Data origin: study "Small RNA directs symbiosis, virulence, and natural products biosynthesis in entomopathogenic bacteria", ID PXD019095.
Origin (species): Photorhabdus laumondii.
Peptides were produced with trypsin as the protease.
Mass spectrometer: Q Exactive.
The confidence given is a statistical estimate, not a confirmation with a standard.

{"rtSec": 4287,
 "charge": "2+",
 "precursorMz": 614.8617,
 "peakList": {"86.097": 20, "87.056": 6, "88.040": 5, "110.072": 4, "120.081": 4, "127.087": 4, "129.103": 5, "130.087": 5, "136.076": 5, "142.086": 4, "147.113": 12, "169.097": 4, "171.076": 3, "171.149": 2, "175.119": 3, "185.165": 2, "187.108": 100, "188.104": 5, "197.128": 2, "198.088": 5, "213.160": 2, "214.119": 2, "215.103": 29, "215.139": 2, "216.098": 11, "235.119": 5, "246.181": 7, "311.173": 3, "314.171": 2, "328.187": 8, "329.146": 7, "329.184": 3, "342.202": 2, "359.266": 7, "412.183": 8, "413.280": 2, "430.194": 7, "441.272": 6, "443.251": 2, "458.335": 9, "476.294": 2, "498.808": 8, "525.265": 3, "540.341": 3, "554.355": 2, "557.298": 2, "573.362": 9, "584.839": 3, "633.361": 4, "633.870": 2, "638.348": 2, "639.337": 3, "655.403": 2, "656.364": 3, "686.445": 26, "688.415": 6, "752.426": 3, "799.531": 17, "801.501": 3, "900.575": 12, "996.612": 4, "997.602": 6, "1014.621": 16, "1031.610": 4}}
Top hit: DVNTLLDVLVK (very high, 99%)
Calculated mass: 1227.7075 Da; Cleavages seen: 9 of 10; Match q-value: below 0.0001; From protein: 2-octaprenyl-3-methyl-6-methoxy-1,4-benzoquinol hydroxylase (ubiF, A0A6L9JN26); Species: Photorhabdus laumondii; Observed mass: 1227.709 Da; Order taken from the database: D1-V2
Peak labels:
imm(L/I)	86.097
imm(N)	87.056
a1	88.040
y1-H2O	129.103
y1-NH3	130.087
y1	147.113
internal VL-CO	185.165
a2	187.108
internal NT-CO	188.104
internal TL-H2O	197.128
internal NT-H2O	198.088
internal VL	213.160
internal VN	214.119
b2	215.103
internal TL	215.139
internal NT	216.098
y2	246.181
internal NTL-H2O	311.173
internal LDV	328.187
b3	329.146
internal NTL	329.184
internal LLD	342.202
y3	359.266
b4-H2O	412.183
b4	430.194
internal LLDV	441.272
internal TLLD	443.251
y4	458.335
y9-H2O 2+	498.808
b5-H2O	525.265
y5	573.362
b6-H2O	638.348
b6-NH3	639.337
b6	656.364
y6	686.445
y7	799.531
y8	900.575
y9-H2O	996.612
y9-NH3	997.602
y9	1014.621
Likely co-fragmented peptide: DVVVYPHMVIPLFVGR/3 at m/z 614.34, with y1 175.119, b3 314.171, y6 688.415, y7 801.501, y9 1031.610